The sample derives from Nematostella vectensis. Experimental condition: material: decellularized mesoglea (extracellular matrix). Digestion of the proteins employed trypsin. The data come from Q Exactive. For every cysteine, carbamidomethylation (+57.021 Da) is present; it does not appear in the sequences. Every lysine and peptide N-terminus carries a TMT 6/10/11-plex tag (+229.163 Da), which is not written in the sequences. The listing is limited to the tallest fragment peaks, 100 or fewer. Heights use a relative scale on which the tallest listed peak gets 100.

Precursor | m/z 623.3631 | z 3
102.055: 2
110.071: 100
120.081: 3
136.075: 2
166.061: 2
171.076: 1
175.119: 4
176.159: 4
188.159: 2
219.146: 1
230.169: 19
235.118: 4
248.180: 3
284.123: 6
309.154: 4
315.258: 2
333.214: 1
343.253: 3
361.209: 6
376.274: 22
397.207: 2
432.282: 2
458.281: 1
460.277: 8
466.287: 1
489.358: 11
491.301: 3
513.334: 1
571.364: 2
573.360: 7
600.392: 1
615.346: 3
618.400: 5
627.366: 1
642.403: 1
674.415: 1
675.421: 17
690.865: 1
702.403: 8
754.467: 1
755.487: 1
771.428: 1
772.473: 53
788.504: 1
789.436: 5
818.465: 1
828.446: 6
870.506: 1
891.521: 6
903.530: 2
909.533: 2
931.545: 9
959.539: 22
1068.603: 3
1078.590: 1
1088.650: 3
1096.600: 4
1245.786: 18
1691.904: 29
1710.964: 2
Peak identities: 376.274: y1 +K; 489.358: y2 +L; 618.400: y3 +E; 675.421: y4 +G; 772.473: y5 +P; 909.533: y6 +H; 361.209: b1 +M; 460.277: b2 +V; 573.360: b3 +L; 702.403: b4 +E; 789.436: b5 +S; 959.539: b7 +GL; 1096.600: b8 +H; 600.392: y3-H2O; 754.467: y5-H2O; 891.521: y6-H2O; 771.428: b5-H2O; 828.446: b6-H2O; 1078.590: b8-H2O; 333.214: a1; 432.282: a2; 931.545: a7; 1068.603: a8; 235.118: HP internal; 284.123: PGE internal; 397.207: PGEL internal; 102.055: imm. E; 110.071: imm. H; 230.169: tag ion
Hits:
- MVLESGLHPGELK | 99%
Modifications: only the fixed ones
Molecular formula: C78[13C]8H144N18[15N]2O23S
Explained intensity: 75%
Backbone bonds with an ion: 11 of 12
Protein: Pyrroline-5-carboxylate reductase (NEMVEDRAFT_v1g160797, A7RN43)
Species: Nematostella vectensis
Precursor neutral mass: 1867.067 Da
Stretches of unproven order: G6-L7